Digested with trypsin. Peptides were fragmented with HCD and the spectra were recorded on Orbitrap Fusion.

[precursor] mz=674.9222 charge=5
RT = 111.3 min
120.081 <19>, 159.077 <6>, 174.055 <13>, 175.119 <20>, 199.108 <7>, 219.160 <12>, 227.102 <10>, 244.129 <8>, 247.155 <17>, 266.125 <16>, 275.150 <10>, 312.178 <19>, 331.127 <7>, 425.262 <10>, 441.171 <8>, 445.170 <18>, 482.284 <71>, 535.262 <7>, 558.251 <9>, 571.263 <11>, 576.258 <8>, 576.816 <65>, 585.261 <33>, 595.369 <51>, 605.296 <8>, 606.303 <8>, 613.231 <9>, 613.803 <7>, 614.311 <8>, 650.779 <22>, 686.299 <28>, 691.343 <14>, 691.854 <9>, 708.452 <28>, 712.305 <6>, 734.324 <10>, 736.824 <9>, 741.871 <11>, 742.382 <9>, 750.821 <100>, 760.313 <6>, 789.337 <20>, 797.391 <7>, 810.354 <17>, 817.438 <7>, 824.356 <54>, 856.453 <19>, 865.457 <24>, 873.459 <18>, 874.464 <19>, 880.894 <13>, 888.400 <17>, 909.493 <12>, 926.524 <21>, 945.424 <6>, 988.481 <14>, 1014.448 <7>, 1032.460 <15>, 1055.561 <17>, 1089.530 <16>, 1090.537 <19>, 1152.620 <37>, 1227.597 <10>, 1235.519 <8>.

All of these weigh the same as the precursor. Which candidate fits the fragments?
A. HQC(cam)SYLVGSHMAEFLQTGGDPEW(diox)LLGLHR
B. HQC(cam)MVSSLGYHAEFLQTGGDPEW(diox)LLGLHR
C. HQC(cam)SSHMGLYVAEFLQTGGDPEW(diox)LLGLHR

HQC(cam)SYLVGSHMAEFLQTGGDPEW(diox)LLGLHR, candidate A.

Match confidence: fairly high
Interpreted peaks: 120.081 = immonium F, 159.077 = int TG, 175.119 = y1, 199.108 = int PE-CO, 227.102 = int PE, 244.129 = int VGS, 266.125 = b2, 312.178 = y2, 331.127 = int TGGD, 425.262 = y3, 445.170 = int PEW(diox), 482.284 = y4, 576.258 = b10-H2O++, 576.816 = y9++, 585.261 = b10++, 595.369 = y5, 650.779 = b11++, 686.299 = b12++, 691.343 = y12++, 708.452 = y6, 741.871 = y13++, 750.821 = b13++, 789.337 = b6, 797.391 = y14-NH3++, 824.356 = b14++, 880.894 = b15++, 888.400 = b7, 909.493 = y7-NH3, 926.524 = y7, 945.424 = b8, 1014.448 = b9-H2O, 1032.460 = b9, 1055.561 = y8, 1152.620 = y9